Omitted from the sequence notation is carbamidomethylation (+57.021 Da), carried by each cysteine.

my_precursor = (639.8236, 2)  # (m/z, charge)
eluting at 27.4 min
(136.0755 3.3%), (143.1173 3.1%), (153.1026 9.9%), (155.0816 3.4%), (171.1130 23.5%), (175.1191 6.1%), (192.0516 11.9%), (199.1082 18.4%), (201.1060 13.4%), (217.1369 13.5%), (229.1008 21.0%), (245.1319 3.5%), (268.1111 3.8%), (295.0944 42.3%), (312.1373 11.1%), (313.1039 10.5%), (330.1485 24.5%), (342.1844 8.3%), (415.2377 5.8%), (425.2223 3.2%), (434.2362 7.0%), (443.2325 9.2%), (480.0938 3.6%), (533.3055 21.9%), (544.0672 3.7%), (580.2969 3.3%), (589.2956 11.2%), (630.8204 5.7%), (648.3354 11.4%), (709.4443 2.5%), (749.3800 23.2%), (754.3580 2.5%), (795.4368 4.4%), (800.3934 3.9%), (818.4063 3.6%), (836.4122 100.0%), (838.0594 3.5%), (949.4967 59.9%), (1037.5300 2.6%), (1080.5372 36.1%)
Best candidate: TPMLSTDVSTAR
ID confidence: 99%
Alternative assignments: nothing close
Elemental formula: C52H91N15O20S; Calculated monoisotopic mass: 1277.6286 Da; Error: +3.2 ppm; Bond coverage: 9 of 11; From protein: Tenascin (Tnc, Q80YX1); Protein's organism: Mus musculus; Residues whose order the peaks leave open: S9-A11
Assigned peaks: 171.1130 a2+; 175.1191 y1+; 199.1082 b2+; 201.1060 internal PM-CO; 217.1369 internal ML-CO; 229.1008 internal PM; 245.1319 internal ML; 312.1373 b3-H2O+; 330.1485 b3+; 342.1844 internal PML; 415.2377 a4+; 425.2223 b4-H2O+; 434.2362 y4+; 443.2325 b4+; 533.3055 y5+; 580.2969 y11-H2O++; 589.2956 y11++; 630.8204 p-H2O++; 648.3354 y6+; 749.3800 y7+; 818.4063 y8-H2O+; 836.4122 y8+; 949.4967 y9+; 1080.5372 y10+

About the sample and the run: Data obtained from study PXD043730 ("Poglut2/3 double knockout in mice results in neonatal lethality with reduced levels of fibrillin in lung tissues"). Species: Mus musculus. The proteins underwent trypsin digestion. The fragmentation method was HCD, and the measurements were made on Q Exactive.